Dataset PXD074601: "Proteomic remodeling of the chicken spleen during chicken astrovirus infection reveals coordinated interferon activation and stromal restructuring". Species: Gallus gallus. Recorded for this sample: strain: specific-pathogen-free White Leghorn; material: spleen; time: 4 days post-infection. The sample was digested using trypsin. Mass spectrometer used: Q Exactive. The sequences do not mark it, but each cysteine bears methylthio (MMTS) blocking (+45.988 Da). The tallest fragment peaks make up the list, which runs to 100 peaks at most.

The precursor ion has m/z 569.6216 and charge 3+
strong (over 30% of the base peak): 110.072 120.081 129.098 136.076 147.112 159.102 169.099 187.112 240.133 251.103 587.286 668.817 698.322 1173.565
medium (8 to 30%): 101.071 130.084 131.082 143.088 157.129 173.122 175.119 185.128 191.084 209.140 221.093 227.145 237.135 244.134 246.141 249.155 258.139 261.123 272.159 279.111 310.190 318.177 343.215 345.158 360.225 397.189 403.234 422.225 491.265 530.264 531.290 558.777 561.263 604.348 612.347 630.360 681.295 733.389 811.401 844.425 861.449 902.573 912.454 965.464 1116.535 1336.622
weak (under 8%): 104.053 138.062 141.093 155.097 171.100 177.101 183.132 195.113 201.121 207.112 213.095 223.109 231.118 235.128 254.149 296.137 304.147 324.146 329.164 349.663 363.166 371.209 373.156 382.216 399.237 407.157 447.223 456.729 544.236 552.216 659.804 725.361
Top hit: VSALYGGFTIHNEGNK, probability 99%
Modified residues: none
Formula: C76H115N21O24
Calculated monoisotopic mass: 1705.8424 Da
Error: +0.3 ppm
Share of listed intensity explained: 46%
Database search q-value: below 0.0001
Annotation:
110.072	immonium H
120.081	immonium F
130.084	y(1)-NH3
131.082	y(2)^2
136.076	immonium Y
147.112	y(1)
169.099	b(2)-H2O
185.128	internal AL
221.093	internal YG
240.133	b(3)-H2O
254.149	internal SAL-H2O
272.159	internal SAL
318.177	y(3)
349.663	y(6)^2
363.166	internal GGFT
447.223	y(4)
456.729	y(8)^2
530.264	y(9)^2
544.236	y(5)-NH3
558.777	y(10)^2
561.263	y(5)
587.286	y(11)^2
659.804	y(12)-H2O^2
668.817	y(12)^2
681.295	y(6)-NH3
698.322	y(6)
725.361	y(13)^2
811.401	y(7)
912.454	y(8)
1116.535	y(10)
1173.565	y(11)
1336.622	y(12)